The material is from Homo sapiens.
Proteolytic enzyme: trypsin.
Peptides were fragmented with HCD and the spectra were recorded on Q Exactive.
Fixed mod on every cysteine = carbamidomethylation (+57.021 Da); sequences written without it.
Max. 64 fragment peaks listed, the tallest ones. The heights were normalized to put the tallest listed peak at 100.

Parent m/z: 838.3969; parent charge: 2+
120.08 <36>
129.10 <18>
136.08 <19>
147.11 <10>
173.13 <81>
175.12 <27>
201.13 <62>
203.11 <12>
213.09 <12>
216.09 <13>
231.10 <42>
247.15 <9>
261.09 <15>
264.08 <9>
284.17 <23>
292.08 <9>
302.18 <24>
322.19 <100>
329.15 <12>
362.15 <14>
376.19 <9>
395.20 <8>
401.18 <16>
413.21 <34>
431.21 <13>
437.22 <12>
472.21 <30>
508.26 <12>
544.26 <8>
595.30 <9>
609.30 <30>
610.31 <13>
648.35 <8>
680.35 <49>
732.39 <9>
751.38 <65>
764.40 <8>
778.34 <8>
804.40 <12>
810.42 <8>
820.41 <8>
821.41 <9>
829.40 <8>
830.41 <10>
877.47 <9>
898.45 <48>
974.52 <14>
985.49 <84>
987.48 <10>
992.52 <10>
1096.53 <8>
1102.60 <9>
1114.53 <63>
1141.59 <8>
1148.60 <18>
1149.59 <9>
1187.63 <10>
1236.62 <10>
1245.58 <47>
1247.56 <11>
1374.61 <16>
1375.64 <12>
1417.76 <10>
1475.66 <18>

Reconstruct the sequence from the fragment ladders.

At charge 2+, a precursor m/z of 838.3969 gives a neutral mass of 1674.779 Da.

y ladder as read from the C-terminus, with water plus a proton (19.018) as the base:
y1 175.12: +156.10 = R
y2 322.19: +147.07 = F
y3 437.22: +115.03 = D
y4 508.26: +71.04 = A
y5 609.30: +101.04 = T
y6 680.35: +71.05 = A
y7 751.38: +71.03 = A
y8 898.45: +147.07 = F
y9 985.49: +87.04 = S
y10 1114.53: +129.04 = E
y11 1245.58: +131.05 = M
y12 1374.61: +129.03 = E
y13 1475.66: +101.05 = T
The gap from the last y ion to the whole peptide (MH+) is 200.13, which corresponds to perhaps L/I + S, or T + V (order unknown)

The b series is read from the N-terminus and starts from a proton (1.007):
b2 201.13: +200.12 = perhaps L/I + S, or T + V (order unknown)
b3 302.18: +101.05 = T
b4 431.21: +129.03 = E
b(n) 778.34: +347.13 = residues not identified by this step

Result: [200.12 Da]TEMESFAATADFR, incomplete where a mass is shown.

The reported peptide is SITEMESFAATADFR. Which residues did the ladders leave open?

200.12 = SI (calculated 200.116)
Total: 1674.756 Da calculated, 1674.779 Da from the precursor.

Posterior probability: 0.99
Peaks accounted for: Imm-F at 120.08, a2 at 173.13, y1 at 175.12, b2 at 201.13, internal-TE-CO at 203.11, internal-TE-H2O at 213.09, internal-TE at 231.10, internal-EM at 261.09, b3-H2O at 284.17, b3 at 302.18, y2 at 322.19, y7++ at 376.19, b4-H2O at 413.21, b4 at 431.21, y3 at 437.22, y4 at 508.26, b5-H2O at 544.26, y5 at 609.30, y6 at 680.35, y7 at 751.38, b7 at 778.34, precursor-H2O++ at 829.40, y8 at 898.45, y9 at 985.49, y10-H2O at 1096.53, y10 at 1114.53, y11 at 1245.58, y12 at 1374.61, y13 at 1475.66